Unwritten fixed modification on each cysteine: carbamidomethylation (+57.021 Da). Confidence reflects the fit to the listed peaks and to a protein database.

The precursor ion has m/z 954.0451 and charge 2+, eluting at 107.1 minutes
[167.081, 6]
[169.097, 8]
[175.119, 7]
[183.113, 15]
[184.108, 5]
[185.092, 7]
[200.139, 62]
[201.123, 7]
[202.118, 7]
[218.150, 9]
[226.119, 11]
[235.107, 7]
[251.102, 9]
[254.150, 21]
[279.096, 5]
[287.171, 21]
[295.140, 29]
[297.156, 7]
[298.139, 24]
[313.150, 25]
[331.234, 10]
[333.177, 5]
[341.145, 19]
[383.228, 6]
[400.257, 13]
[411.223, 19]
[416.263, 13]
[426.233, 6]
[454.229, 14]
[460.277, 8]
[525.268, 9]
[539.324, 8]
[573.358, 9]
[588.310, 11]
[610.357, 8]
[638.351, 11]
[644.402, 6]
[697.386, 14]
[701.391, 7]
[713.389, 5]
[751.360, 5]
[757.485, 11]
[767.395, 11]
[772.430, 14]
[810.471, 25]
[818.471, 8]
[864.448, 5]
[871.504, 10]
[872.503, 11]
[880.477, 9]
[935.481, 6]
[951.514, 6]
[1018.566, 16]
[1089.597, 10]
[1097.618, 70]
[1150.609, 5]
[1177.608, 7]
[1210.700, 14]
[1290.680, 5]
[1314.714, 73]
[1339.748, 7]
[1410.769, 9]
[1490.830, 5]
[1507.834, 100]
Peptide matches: {"ISAKPAEIPQDIALELAK": "99%"}
Formula: C86H147N21O27 | Theoretical neutral mass: 1906.0775 Da | Precursor error: -1.0 ppm | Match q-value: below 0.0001 | Species: Ruegeria pomeroyi | Residues the ladder does not order: I1-S2, P9-Q10, A17-K18
Assignments: 169.097 internal PA | 183.113 b2-18 | 200.139 y2-18 | 201.123 b2 | 218.150 y2 | 226.119 internal PQ | 254.150 b3-18 | 287.171 internal SAK | 298.139 internal PAE | 331.234 y3 | 341.145 internal PQD | 383.228 b4-17 | 400.257 b4 | 411.223 internal PAEI | 426.233 internal KPAE | 454.229 internal IPQD | 460.277 y4 | 525.268 internal PQDIA | 573.358 y5 | 638.351 internal PQDIAL | 644.402 y6 | 697.386 b7 | 757.485 y7 | 810.471 b8 | 818.471 y15^2+ | 872.503 y8 | 1018.566 b10-17 | 1097.618 y10 | 1150.609 b11 | 1210.700 y11 | 1339.748 y12 | 1410.769 y13 | 1507.834 y14
Looks chimeric with: DYPSQPQAFVALGDLQR, charge 2, m/z 952.98; its peaks: 175.119 y1 | 279.096 b2 | 416.263 y3 | 588.310 y5 | 701.391 y6 | 772.430 y7 | 871.504 y8 | 1089.597 y10 | 1314.714 y12

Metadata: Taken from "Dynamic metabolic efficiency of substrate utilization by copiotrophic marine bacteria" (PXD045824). Organisms in this study: Alteromonas macleodii and Ruegeria pomeroyi DSS-3. Sample conditions: strain: DSS-3; material: cells; medium: acetate. Peptides were produced with trypsin as the protease. Instrument of acquisition: Orbitrap Fusion.